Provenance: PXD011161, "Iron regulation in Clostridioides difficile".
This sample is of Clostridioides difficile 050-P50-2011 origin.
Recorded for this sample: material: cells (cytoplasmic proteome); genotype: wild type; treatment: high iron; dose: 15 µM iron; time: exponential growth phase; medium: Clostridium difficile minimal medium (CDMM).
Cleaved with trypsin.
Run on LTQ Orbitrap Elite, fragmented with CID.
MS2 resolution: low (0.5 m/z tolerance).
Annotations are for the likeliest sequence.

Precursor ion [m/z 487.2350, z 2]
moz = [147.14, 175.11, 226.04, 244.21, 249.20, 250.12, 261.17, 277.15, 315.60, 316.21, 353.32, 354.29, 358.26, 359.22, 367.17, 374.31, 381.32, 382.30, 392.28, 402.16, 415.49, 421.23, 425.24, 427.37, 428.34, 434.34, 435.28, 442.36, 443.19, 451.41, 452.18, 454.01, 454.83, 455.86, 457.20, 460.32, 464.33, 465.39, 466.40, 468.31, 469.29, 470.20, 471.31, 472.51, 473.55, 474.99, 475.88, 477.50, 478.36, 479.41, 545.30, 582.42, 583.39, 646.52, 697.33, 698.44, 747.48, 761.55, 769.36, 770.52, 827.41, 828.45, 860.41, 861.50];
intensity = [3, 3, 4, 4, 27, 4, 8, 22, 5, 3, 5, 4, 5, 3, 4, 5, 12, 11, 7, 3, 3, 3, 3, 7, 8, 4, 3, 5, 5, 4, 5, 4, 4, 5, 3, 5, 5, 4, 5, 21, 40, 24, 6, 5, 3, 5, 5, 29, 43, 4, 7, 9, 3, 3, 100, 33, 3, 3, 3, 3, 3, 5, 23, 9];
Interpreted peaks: y6 697.33, precursor-H2O++ 478.36, y6 M+1 698.44, a2 249.20, y7 860.41, b2 277.15, y7 M+1 861.50, y5 582.42, b3 392.28, y3 367.17, y1 147.14, b7 827.41, y5 M+1 583.39
Suggested sequence: IYDSQGYK, very strong
Modifications: none
Precursor mass error: +0.2 ppm
Matched intensity: 46%
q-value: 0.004
Precursor neutral mass: 972.455 Da